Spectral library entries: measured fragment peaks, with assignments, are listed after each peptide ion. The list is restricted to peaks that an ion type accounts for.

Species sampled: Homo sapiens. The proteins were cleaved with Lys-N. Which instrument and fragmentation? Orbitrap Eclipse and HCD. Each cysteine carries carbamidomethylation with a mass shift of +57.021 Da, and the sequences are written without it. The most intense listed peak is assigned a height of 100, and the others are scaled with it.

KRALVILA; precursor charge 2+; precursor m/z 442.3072
185.164 3.07 internal-LV-CO;
199.180 5.96 internal-IL-CO;
203.138 24.67 y2;
213.159 1.72 internal-LV;
227.174 3.31 internal-IL;
284.699 6.52 b5++;
341.241 14.78 b6++;
397.782 3.85 b7++;
469.323 3.96 b4;
540.396 8.07 a5;
551.365 2.12 b5-NH3;
568.391 41.06 b5;
653.480 30.30 a6;
664.453 2.92 b6-NH3;
681.474 100.00 b6;
766.564 3.96 a7;
794.558 6.88 b7
Reliability: near certain